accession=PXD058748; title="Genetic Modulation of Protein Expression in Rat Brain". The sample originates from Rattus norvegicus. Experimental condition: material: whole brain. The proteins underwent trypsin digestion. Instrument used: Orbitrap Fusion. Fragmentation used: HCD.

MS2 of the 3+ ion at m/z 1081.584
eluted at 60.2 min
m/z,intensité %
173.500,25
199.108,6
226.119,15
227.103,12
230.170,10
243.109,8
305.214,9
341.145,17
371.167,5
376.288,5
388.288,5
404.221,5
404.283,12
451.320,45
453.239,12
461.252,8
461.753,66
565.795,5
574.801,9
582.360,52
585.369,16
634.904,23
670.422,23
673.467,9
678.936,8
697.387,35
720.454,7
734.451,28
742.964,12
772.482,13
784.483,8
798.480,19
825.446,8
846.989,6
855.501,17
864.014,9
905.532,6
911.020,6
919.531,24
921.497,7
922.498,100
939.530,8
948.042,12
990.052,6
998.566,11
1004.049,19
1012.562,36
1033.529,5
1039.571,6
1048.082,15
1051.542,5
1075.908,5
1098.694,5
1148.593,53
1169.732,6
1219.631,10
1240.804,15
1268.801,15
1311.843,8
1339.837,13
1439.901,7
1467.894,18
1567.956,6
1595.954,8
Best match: [TMTpro]-VLRPQVTAVAQQNQGEAPEPQDMK[TMTpro] - 99%
Modified residues: a TMTpro tag on the N-terminus and a TMTpro tag on K24
Calculated monoisotopic mass: 3241.7374 Da
Cleavages seen: 19 of 23
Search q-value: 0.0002
Residues the ladder does not order: L2-R3, P4-T7
Marked peaks: 451.320 (y_1), 582.360 (y_2), 697.387 (y_3), 825.446 (y_4), 922.498 (y_5), 461.753 (y_5 2+), 1051.542 (y_6), 1148.593 (y_7), 574.801 (y_7 2+), 1219.631 (y_8), 404.283 (b_1), 673.467 (b_3), 1098.694 (b_7), 1169.732 (b_8), 585.369 (b_8 2+), 1268.801 (b_9), 634.904 (b_9 2+), 1339.837 (b_10), 670.422 (b_10 2+), 1467.894 (b_11), 734.451 (b_11 2+), 1595.954 (b_12), 798.480 (b_12 2+), 855.501 (b_13 2+), 919.531 (b_14 2+), 948.042 (b_15 2+), 1012.562 (b_16 2+), 1048.082 (b_17 2+), 404.221 (y_4-H2O 2+), 453.239 (y_5-NH3 2+), 1033.529 (y_6-H2O), 565.795 (y_7-H2O 2+), 846.989 (b_13-NH3 2+), 911.020 (b_14-NH3 2+), 939.530 (b_15-NH3 2+), 1004.049 (b_16-NH3 2+), 1039.571 (b_17-NH3 2+), 376.288 (a_1), 1240.804 (a_9), 1311.843 (a_10), 1439.901 (a_11), 1567.956 (a_12), 1075.908 (precursor-NH3 3+), 199.108 (internal PE-CO), 226.119 (internal PQ), 227.103 (internal PE), 243.109 (internal QN), 341.145 (internal PQD), 371.167 (internal QQN), 305.214 (tag ion)